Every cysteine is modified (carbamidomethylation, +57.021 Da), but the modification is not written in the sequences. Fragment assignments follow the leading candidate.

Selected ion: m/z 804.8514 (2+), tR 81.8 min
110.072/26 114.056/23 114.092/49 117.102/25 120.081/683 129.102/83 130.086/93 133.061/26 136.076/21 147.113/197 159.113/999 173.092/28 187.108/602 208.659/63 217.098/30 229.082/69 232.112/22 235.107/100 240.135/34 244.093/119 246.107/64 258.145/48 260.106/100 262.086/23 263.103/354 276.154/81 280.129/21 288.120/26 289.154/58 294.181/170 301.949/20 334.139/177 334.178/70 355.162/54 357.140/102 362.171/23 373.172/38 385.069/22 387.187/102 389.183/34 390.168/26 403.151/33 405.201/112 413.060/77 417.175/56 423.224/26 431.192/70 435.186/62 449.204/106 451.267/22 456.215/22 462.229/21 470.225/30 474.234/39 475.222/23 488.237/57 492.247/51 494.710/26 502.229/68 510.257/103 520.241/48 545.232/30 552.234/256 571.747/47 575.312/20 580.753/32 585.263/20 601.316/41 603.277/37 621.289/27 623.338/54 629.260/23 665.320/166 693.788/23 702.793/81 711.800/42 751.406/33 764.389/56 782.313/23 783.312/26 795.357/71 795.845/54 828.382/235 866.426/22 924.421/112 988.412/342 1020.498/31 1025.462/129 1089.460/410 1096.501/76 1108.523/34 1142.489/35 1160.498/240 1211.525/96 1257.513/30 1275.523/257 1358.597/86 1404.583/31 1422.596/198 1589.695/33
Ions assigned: 120.081 [F immonium]; 129.102 [y1-18]; 130.086 [y1-17]; 136.076 [Y immonium]; 147.113 [y1]; 159.113 [a2]; 173.092 [int(AT)]; 187.108 [b2]; 235.107 [int(FD-28)]; 258.145 [y2-18]; 262.086 [int(TC)]; 263.103 [int(FD)]; 276.154 [y2]; 288.120 [int(DAT)]; 334.139 [int(FDA)]; 334.178 [b3]; 362.171 [int(VFD)]; 387.187 [y3-18]; 390.168 [int(LM(ox)E)]; 405.201 [y3]; 431.192 [b4-18]; 435.186 [int(FDAT)]; 449.204 [b4]; 488.237 [y4-64]; 492.247 [a5]; 494.710 [y7(2+)]; 502.229 [b5-18]; 520.241 [b5]; 545.232 [y8(2+)]; 552.234 [y4]; 571.747 [y9-18(2+)]; 580.753 [y9(2+)]; 601.316 [y5-64]; 603.277 [b6-18]; 621.289 [b6]; 629.260 [y10-18(2+)]; 665.320 [y5]; 702.793 [y11-18(2+)]; 711.800 [y11(2+)]; 795.845 [parent-18(2+)]; 828.382 [y6]; 988.412 [y7]; 1025.462 [y8-64]; 1089.460 [y8]; 1096.501 [y9-64]; 1142.489 [y9-18]; 1160.498 [y9]; 1211.525 [y10-64]; 1257.513 [y10-18]; 1275.523 [y10]; 1358.597 [y11-64]; 1404.583 [y11-18]; 1422.596 [y11]
Top candidate: SVFDATCYLM(ox)EEK
Confidence: 0.99
Mods: oxidation on M10
Elemental formula: C69H105N15O25S2
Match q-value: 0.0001
Order taken from the database: S1-V2

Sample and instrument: Sample from Arabidopsis thaliana. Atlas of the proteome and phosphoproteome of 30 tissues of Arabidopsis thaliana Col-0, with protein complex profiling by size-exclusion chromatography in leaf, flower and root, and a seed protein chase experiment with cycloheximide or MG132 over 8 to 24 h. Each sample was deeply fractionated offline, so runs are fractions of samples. The protease here was trypsin. Fragment spectra were generated by HCD and measured on Q Exactive HF.